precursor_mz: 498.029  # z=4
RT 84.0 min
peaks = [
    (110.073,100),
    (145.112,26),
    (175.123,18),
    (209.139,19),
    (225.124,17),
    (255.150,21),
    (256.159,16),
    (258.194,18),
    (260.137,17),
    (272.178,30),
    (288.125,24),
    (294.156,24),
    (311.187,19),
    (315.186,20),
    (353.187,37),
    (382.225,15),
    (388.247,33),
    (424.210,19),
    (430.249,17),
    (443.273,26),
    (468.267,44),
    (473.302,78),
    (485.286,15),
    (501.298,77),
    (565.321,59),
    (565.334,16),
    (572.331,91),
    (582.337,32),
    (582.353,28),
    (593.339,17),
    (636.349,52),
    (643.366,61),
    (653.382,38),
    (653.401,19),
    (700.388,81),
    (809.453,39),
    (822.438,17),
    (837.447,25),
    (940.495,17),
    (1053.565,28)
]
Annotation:
582.35  y5
653.38  y6 +A
940.50  y9 +TAD
258.19  b1 +[iTRAQ4plex]-L
501.30  b3 +GW
572.33  b4 +A
643.37  b5 +A
700.39  b6 +G
837.45  b7 +H
468.27  y4-NH3
565.32  y5-NH3
636.35  y6-NH3
473.30  a3
809.45  a7
294.16  int GHV
110.07  immonium H
Best match: [iTRAQ4plex]-LGWAAGHVLTADAPGRPR
Estimated confidence: 99%
Modifications: an iTRAQ 4-plex tag on the N-terminus; Molecular formula: C86[13C]3H141N28[15N]O23; Monoisotopic mass: 1988.0826 Da; Matched intensity: 62%; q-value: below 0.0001; Species: Acidithiobacillus ferrooxidans; Neutral mass: 1988.087 Da; Residues whose order the peaks leave open: G2-W3, V8-L9, T10-D12, P14-R18

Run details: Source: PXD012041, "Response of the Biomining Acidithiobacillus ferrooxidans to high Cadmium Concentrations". Organism of origin: Acidithiobacillus ferrooxidans ATCC 53993. Sample conditions: strain: ATCC 53993; material: cells; itraq mix: control (114), adapted to 100 mM CdSO4 (115), 60 min shock in 75 mM CdSO4 (116). The protease used was trypsin. Tandem mass spectra were obtained on TripleTOF 5600.